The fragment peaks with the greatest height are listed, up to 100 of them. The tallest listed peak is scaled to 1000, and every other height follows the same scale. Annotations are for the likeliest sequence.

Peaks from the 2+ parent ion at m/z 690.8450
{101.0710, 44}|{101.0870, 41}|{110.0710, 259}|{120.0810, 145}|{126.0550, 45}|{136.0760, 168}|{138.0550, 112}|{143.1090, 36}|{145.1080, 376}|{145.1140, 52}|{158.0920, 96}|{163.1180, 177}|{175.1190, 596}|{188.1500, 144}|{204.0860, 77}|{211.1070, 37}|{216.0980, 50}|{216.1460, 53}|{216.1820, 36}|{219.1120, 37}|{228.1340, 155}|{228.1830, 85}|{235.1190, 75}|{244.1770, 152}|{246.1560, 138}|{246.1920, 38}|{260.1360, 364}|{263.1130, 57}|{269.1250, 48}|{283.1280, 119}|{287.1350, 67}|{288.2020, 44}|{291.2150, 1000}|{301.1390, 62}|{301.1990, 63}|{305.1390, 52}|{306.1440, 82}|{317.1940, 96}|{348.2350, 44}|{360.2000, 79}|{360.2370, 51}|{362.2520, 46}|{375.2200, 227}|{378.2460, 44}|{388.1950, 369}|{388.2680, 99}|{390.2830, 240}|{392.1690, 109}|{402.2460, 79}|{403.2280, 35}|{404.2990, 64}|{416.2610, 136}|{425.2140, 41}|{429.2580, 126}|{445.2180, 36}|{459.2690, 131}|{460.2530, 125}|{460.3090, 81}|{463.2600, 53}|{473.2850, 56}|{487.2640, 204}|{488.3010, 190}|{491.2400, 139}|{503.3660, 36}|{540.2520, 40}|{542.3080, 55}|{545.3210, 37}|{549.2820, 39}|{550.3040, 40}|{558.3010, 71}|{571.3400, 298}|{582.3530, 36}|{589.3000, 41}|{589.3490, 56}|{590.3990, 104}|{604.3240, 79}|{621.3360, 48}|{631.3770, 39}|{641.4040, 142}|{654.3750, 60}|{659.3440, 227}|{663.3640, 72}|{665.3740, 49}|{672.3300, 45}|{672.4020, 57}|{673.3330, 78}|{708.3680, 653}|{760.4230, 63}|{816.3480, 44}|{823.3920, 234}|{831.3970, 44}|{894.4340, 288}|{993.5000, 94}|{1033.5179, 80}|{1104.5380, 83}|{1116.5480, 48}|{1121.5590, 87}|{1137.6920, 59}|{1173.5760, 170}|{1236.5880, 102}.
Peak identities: 175.1190 = y1 +R | 403.2280 = y3 +VE | 550.3040 = y4 +F | 621.3360 = y5 +A | 708.3680 = y6 +S | 823.3920 = y7 +N(+0.98) | 894.4340 = y8 +A | 993.5000 = y9 +V | 1121.5590 = y10 +Q | 260.1360 = b1 +(+144.10)-D | 388.1950 = b2 +Q | 487.2640 = b3 +V | 558.3010 = b4 +A | 673.3330 = b5 +N(+0.98) | 831.3970 = b7 +SA | 158.0920 = y1-NH3 | 287.1350 = y2-NH3 | 1104.5380 = y10-NH3 | 360.2000 = a2 | 459.2690 = a3 | 306.1440 = int(SAF) | 101.0710 = immonium Q | 120.0810 = immonium F | 145.1080 = intact tag
Best hit: (+144.10)-DQVAN(+0.98)SAFVER
Probability correct: 0.99
Calculated monoisotopic mass: 1379.6803 Da; Error: -3.5 ppm; Explained intensity: 36%; Cleavages seen: 9 of 10; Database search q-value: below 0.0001; Protein: Heat shock protein HSP 90-alpha (Hsp90aa1, P07901); Species: Mus musculus; Observed mass: 1379.675 Da; Residues whose order the peaks leave open: V9-E10

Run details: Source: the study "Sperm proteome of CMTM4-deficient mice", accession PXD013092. Species sampled: Mus musculus. Recorded for this sample: material: sperm; itraq mix: Cmtm4 knockout and wild type. Digestion: trypsin. The instrument was Q Exactive.